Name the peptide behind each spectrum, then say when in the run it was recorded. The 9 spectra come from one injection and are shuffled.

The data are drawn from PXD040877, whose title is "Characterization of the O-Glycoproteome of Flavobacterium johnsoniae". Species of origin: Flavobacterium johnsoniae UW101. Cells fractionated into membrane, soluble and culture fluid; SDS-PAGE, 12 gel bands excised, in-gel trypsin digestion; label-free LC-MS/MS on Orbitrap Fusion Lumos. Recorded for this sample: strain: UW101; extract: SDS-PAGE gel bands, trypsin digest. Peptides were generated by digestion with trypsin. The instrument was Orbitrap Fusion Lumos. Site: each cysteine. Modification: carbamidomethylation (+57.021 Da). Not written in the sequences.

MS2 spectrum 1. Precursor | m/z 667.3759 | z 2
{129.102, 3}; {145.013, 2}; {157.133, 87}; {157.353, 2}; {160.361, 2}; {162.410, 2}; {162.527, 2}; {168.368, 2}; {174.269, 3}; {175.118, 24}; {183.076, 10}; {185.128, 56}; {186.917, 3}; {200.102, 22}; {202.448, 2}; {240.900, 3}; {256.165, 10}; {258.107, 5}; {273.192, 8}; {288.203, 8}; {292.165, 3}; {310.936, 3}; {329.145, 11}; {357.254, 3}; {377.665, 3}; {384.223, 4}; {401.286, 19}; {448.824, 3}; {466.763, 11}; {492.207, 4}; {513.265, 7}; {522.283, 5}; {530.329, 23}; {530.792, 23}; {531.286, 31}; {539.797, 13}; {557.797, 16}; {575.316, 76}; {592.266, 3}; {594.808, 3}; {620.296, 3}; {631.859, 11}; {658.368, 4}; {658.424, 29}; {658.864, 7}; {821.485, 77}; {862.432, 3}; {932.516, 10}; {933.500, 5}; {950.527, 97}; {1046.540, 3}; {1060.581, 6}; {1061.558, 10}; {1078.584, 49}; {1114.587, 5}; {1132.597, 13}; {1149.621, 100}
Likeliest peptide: AIAQEYKELLR
How sure: 99%
Annotation:
175.12,y1 +R
288.20,y2 +L
401.29,y3 +L
530.33,y4 +E
658.42,y5 +K
821.49,y6 +Y
950.53,y7 +E
1078.58,y8 +Q
539.80,y8(2+)
1149.62,y9 +A
575.32,y9(2+)
631.86,y10(2+) +I
185.13,b2 +AI
256.17,b3 +A
384.22,b4 +Q
513.27,b5 +E
1046.54,b9
932.52,y7-18
933.50,y7-17
466.76,y7-18(2+)
1060.58,y8-18
1061.56,y8-17
530.79,y8-18(2+)
531.29,y8-17(2+)
1132.60,y9-17
157.13,a2
658.37,precursor-18(2+)
658.86,precursor-17(2+)
200.10,internal-AQ
258.11,internal-QE
292.17,internal-YK
329.15,internal-AQE
492.21,internal-AQEY
RT (min): 32.6

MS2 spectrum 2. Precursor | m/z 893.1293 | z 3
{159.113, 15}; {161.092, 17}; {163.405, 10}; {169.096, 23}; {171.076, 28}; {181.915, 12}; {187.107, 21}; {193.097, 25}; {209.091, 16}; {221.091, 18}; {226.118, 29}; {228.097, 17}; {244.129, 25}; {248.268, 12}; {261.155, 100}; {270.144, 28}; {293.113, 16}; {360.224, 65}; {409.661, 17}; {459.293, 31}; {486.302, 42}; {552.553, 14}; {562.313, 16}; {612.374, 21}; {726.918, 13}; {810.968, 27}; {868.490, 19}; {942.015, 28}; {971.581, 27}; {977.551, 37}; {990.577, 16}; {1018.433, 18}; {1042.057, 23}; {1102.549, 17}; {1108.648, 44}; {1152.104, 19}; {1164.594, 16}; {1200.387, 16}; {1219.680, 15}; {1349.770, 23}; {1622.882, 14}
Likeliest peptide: VSTSGYEAFDTGLLQHGKDVIVVNK
How sure: 99%
Annotation:
261.16,y2 +NK
360.22,y3 +V
459.29,y4 +V
971.58,y9
486.30,y9(2+)
1108.65,y10 +H
1349.77,y12 +LQ
810.97,y15(2+) +TGL
868.49,y16(2+) +D
942.02,y17(2+) +F
977.55,y18(2+) +A
1042.06,y19(2+) +E
1152.10,y21(2+) +GY
187.11,b2 +VS
244.13,y2-17
1219.68,y11-17
169.10,b2-18
270.14,b3-18
159.11,a2
193.10,internal-GY-28
221.09,internal-GY
293.11,internal-YE
RT (min): 39.4

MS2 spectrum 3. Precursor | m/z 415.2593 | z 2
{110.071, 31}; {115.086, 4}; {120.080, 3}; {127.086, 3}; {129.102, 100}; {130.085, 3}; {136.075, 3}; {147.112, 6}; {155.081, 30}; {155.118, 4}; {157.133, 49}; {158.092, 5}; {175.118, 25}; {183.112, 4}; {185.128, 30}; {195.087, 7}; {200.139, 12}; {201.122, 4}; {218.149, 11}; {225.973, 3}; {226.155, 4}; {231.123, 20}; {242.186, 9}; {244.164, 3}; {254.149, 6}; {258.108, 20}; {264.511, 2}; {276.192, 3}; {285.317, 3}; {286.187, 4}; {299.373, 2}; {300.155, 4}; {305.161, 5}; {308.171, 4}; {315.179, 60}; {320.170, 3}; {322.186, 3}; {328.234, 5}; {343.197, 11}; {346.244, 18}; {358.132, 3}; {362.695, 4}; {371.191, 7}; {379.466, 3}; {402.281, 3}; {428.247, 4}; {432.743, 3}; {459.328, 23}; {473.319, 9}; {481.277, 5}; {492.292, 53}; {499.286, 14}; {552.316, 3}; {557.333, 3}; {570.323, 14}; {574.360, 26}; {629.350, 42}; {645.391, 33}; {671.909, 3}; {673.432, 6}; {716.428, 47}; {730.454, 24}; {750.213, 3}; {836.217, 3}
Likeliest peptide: IAADIKAK
How sure: 99%
Annotation:
147.11,y1 +K
218.15,y2 +A
346.24,y3 +K
459.33,y4 +I
645.39,y6 +AD
716.43,y7 +A
185.13,b2 +IA
371.19,b4 +AD
129.10,y1-18
130.09,y1-17
200.14,y2-18
201.12,y2-17
328.23,y3-18
557.33,y5-17
157.13,a2
343.20,a4
258.11,internal-AAD
300.16,internal-ADI
428.25,internal-ADIK
RT (min): 20.7

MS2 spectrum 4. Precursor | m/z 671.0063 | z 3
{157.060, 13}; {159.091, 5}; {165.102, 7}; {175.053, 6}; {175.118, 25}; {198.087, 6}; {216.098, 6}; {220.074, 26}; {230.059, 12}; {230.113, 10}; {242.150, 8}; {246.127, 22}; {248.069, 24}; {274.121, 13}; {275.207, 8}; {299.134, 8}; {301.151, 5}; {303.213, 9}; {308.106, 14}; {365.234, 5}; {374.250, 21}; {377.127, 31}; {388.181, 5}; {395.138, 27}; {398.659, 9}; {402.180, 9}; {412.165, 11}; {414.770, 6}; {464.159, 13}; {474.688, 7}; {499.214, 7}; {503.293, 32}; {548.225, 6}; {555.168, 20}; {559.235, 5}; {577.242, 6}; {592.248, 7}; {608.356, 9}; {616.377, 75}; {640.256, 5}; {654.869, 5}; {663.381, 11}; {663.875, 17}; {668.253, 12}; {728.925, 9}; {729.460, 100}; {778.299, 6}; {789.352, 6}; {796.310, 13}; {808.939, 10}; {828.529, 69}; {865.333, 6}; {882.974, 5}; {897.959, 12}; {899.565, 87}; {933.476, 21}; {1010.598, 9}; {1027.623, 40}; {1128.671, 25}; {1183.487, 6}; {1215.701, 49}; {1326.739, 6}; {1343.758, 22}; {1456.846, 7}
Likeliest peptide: CSFCIQSTQAVILEAKR
How sure: 99%
Annotation:
175.12,y1 +R
303.21,y2 +K
374.25,y3 +A
503.29,y4 +E
616.38,y5 +L
729.46,y6 +I
365.23,y6(2+)
828.53,y7 +V
414.77,y7(2+)
899.57,y8 +A
1027.62,y9 +Q
1128.67,y10 +T
1215.70,y11 +S
608.36,y11(2+)
1343.76,y12 +Q
1456.85,y13 +I
728.93,y13(2+)
808.94,y14(2+) +C
248.07,b2 +CS
395.14,b3 +F
555.17,b4 +C
668.25,b5 +I
796.31,b6 +Q
1183.49,b10
1010.60,y9-17
1326.74,y12-17
663.38,y12-18(2+)
663.88,y12-17(2+)
230.06,b2-18
377.13,b3-18
778.30,b6-18
865.33,b7-18
220.07,a2
640.26,a5
198.09,internal-QS-18
216.10,internal-QS
230.11,internal-TQ
242.15,internal-IQ
246.13,internal-CI-28
274.12,internal-CI
301.15,internal-TQA
308.11,internal-FC
388.18,internal-STQA
402.18,internal-CIQ
RT (min): 37.4

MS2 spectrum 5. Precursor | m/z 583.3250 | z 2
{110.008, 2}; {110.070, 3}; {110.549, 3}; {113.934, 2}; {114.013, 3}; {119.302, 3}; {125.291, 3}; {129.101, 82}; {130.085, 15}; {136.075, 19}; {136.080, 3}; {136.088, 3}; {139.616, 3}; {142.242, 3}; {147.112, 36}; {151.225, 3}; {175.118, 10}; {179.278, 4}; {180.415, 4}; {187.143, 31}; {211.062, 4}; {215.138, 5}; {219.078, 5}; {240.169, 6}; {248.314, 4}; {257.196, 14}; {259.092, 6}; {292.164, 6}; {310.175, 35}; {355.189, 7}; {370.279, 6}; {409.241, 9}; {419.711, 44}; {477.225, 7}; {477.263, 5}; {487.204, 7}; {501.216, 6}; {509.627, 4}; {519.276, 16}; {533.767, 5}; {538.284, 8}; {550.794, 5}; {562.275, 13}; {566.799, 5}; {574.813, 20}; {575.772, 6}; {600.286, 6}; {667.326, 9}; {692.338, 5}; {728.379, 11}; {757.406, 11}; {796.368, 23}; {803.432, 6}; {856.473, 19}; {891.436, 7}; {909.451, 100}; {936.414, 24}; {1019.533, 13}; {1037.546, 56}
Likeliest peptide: KKIEEEVYK
How sure: 99%
Annotation:
147.11,y1 +K
310.18,y2 +Y
409.24,y3 +V
538.28,y4 +E
667.33,y5 +E
796.37,y6 +E
909.45,y7 +I
1037.55,y8 +K
519.28,y8(2+)
257.20,b2 +KK
370.28,b3 +I
757.41,b6 +EEE
856.47,b7 +V
1019.53,b8 +Y
129.10,y1-18
130.09,y1-17
292.16,y2-18
891.44,y7-18
240.17,b2-17
574.81,precursor-17(2+)
259.09,internal-EE
487.20,internal-EEEV
501.22,internal-IEEE
136.08,imm Y
RT (min): 20.8

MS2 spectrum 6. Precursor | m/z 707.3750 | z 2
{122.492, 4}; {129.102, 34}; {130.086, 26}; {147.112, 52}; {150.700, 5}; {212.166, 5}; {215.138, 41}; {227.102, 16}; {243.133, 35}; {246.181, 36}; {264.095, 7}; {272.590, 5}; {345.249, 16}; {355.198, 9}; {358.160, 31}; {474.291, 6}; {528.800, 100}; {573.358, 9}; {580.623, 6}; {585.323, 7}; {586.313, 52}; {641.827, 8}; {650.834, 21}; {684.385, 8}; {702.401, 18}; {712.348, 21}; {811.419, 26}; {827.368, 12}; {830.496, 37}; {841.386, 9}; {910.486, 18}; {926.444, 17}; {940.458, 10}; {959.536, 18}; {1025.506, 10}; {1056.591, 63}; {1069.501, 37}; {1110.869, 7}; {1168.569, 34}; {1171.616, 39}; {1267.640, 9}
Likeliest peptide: IEDPEKEVEVVK
How sure: 99%
Annotation:
147.11,y1 +K
246.18,y2 +V
345.25,y3 +V
474.29,y4 +E
573.36,y5 +V
702.40,y6 +E
830.50,y7 +K
959.54,y8 +E
1056.59,y9 +P
528.80,y9(2+)
1171.62,y10 +D
586.31,y10(2+)
650.83,y11(2+) +E
243.13,b2 +IE
358.16,b3 +D
712.35,b6 +PEK
841.39,b7 +E
940.46,b8 +V
1069.50,b9 +E
1168.57,b10 +V
1267.64,b11 +V
129.10,y1-18
130.09,y1-17
684.39,y6-18
641.83,y11-18(2+)
215.14,a2
227.10,internal-PE
355.20,internal-PEK
RT (min): 29.7

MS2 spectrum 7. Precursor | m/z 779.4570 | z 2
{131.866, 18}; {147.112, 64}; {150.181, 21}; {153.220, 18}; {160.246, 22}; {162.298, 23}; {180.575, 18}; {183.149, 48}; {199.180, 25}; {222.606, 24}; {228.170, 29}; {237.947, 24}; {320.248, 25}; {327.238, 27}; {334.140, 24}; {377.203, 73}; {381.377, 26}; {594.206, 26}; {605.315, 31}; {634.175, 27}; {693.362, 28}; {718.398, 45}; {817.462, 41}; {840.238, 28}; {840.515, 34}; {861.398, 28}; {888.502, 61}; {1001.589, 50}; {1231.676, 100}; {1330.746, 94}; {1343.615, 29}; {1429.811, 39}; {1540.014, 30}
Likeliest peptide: KVVTELAVLEVTEK
How sure: 99%
Annotation:
147.11,y1 +K
377.20,y3 +TE
605.32,y5 +EV
718.40,y6 +L
817.46,y7 +V
888.50,y8 +A
1001.59,y9 +L
1231.68,y11 +TE
1330.75,y12 +V
1429.81,y13 +V
228.17,b2 +KV
327.24,b3 +V
840.52,b8
RT (min): 37.4

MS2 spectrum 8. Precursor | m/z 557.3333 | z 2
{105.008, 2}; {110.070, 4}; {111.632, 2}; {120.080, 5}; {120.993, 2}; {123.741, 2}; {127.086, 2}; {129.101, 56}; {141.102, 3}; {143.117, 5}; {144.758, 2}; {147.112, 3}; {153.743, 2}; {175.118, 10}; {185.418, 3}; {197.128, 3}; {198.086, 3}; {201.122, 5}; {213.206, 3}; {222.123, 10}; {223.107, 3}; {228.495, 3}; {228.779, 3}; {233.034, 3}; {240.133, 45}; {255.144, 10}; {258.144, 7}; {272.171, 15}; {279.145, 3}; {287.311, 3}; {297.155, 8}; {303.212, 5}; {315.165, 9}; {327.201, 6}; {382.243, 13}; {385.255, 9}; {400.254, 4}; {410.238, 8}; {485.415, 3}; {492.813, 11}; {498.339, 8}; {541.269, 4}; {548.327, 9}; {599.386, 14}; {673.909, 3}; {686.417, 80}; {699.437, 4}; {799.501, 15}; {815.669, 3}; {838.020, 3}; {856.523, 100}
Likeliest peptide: EKGISTLLPR
How sure: 99%
Annotation:
175.12,y1 +R
272.17,y2 +P
385.26,y3 +L
498.34,y4 +L
599.39,y5 +T
686.42,y6 +S
799.50,y7 +I
400.25,y7(2+)
856.52,y8 +G
492.81,y9(2+) +K
258.14,b2 +EK
315.17,b3 +G
255.14,y2-17
240.13,b2-18
297.16,b3-18
410.24,b4-18
548.33,precursor-18(2+)
201.12,internal-IS
RT (min): 30.6

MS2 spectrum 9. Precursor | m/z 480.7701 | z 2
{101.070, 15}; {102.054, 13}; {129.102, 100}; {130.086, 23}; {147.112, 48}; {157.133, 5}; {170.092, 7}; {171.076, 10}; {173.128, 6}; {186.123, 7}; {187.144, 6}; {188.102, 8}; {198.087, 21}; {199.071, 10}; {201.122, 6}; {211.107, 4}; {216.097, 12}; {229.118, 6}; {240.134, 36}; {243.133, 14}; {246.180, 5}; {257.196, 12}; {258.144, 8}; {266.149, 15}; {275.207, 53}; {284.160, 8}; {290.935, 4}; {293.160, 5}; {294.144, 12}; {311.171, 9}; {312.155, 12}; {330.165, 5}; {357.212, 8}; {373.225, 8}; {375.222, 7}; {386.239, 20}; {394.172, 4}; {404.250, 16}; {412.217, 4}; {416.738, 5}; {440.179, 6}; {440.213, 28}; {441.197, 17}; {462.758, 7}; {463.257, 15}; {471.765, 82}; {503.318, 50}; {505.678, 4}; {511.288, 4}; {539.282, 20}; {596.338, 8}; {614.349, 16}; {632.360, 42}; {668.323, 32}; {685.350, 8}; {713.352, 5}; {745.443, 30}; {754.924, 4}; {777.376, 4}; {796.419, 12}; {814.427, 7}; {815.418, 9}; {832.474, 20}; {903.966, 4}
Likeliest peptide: QSLEVEKK
How sure: 99%
Annotation:
147.11,y1 +K
275.21,y2 +K
404.25,y3 +E
503.32,y4 +V
632.36,y5 +E
745.44,y6 +L
373.23,y6(2+)
832.47,y7 +S
416.74,y7(2+)
216.10,b2 +QS
814.43,b7
129.10,y1-18
130.09,y1-17
257.20,y2-18
386.24,y3-18
614.35,y5-18
198.09,b2-18
199.07,b2-17
311.17,b3-18
312.16,b3-17
440.21,b4-18
441.20,b4-17
539.28,b5-18
668.32,b6-18
796.42,b7-18
101.07,a1
188.10,a2
471.77,precursor-18(2+)
173.13,internal-SL-28
201.12,internal-SL
211.11,internal-EV-18
229.12,internal-EV
240.13,internal-EK-18
243.13,internal-LE
258.14,internal-EK
330.17,internal-SLE
357.21,internal-VEK
102.05,imm E
RT (min): 19.5